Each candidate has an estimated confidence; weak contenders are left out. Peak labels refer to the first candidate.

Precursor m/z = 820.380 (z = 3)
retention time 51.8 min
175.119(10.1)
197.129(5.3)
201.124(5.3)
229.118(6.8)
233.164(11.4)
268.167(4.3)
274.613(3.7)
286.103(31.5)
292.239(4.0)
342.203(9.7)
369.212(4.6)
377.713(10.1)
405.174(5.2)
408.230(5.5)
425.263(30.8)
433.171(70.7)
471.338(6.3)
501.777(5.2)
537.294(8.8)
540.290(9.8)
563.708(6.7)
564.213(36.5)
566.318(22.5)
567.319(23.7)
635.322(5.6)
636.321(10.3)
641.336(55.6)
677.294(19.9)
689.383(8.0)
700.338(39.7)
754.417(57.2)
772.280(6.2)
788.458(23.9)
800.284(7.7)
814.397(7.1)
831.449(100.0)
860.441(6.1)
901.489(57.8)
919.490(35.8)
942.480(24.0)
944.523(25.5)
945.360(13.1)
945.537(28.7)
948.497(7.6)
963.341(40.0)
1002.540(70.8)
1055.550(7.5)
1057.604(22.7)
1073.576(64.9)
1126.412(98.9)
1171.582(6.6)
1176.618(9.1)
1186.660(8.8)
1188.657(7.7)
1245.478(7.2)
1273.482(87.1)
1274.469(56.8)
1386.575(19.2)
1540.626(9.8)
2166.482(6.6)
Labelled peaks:
* 175.119 = y1
* 425.263 = y3
* 540.290 = y4
* 641.336 = y5
* 754.417 = y6
* 377.713 = y6 2+
* 901.489 = y7
* 1002.540 = y8
* 501.777 = y8 2+
* 1073.576 = y9
* 537.294 = y9 2+
* 1186.660 = y10
* 942.480 = y15 2+
* 800.284 = b7
* 963.341 = b8
* 1126.412 = b9
* 563.708 = b9 2+
* 1273.482 = b10
* 1386.575 = b11
* 408.230 = y3-NH3
* 1055.550 = y9-H2O
* 1540.626 = b13-H2O
* 1245.478 = a10
Proposed peptide: (pyro)-QEGYDHSYYFIATFITDHIR
Confidence: near certain
Chemical formula: C115H155N27O34
Matched intensity: 50%
Neutral mass: 2458.118 Da

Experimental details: The sample was taken from Homo sapiens. Sample conditions: run type: fraction series; strain: Hep3B; material: cells; health: hepatocellular carcinoma; method: Q Exactive, data-dependent LC-MS/MS; fraction: fraction 16. Which fragmentation method? HCD.